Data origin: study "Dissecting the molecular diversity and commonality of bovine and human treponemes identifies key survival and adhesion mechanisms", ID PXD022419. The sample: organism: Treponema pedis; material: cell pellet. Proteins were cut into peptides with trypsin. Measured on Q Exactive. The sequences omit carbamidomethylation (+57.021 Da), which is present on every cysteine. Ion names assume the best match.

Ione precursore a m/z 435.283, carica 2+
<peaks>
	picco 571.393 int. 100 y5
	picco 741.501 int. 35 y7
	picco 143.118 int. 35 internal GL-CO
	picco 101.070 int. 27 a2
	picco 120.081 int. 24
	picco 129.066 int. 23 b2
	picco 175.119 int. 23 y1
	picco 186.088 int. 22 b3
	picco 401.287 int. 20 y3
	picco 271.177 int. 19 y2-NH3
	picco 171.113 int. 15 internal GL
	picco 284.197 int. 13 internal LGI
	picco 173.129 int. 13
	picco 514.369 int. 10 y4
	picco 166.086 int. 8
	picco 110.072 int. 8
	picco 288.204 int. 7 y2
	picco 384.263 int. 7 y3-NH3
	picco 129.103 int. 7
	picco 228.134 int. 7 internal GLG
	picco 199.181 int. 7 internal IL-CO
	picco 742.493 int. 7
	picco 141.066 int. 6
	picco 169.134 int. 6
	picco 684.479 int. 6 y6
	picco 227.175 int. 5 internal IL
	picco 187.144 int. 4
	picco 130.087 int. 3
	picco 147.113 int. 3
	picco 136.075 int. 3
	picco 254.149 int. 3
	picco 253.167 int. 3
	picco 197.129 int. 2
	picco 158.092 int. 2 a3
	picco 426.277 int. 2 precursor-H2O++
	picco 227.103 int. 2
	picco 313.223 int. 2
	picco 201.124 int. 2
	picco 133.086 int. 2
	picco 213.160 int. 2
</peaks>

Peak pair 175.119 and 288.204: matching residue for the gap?
The residue matching the gap of 113.085 is leucine or isoleucine (L/I), residue mass 113.084.

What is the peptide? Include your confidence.
GAGLGILIR [0.99]